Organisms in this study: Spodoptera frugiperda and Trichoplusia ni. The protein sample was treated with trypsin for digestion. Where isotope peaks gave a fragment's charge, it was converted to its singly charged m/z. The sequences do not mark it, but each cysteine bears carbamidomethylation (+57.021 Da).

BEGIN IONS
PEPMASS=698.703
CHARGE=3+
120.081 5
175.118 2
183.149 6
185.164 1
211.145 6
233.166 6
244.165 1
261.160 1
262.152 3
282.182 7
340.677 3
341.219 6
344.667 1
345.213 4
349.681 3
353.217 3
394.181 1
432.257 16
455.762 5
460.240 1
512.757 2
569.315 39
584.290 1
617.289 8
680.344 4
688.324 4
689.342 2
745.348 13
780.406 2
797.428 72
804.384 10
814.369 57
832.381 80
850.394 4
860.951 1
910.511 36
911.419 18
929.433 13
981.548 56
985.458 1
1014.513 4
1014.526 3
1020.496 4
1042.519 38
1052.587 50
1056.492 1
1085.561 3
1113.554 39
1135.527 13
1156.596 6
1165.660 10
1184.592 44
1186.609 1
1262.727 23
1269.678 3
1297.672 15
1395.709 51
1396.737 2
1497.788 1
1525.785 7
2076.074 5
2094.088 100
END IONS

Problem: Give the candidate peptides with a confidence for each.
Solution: RETTEAGSPLAALVEHGISR
Chance of being right: 0.99

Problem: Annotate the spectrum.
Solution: 175.12 -> y1, 262.15 -> y2, 432.26 -> y4, 569.32 -> y5, 349.68 -> y6++, 797.43 -> y7, 910.51 -> y8, 455.76 -> y8++, 981.55 -> y9, 1052.59 -> y10, 1165.66 -> y11, 1262.73 -> y12, 617.29 -> b5, 688.32 -> b6, 344.67 -> b6++, 745.35 -> b7, 832.38 -> b8, 929.43 -> b9, 1042.52 -> b10, 1113.55 -> b11, 1184.59 -> b12, 1297.67 -> b13, 1396.74 -> b14, 1525.79 -> b15, 680.34 -> y6-H2O, 340.68 -> y6-H2O++, 780.41 -> y7-NH3, 814.37 -> b8-H2O, 911.42 -> b9-H2O, 512.76 -> b10-H2O++, 584.29 -> b12-NH3++, 804.38 -> a8, 1014.53 -> a10, 1085.56 -> a11, 1156.60 -> a12, 1269.68 -> a13, 1497.79 -> a15, 2094.09 -> precursor, 183.15 -> PL-CO internal, 211.15 -> PL internal, 282.18 -> PLA internal, 353.22 -> PLAA internal

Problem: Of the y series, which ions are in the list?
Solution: y1, y2, y4, y5, y6, y7, y8, y9, y10, y11 and y12.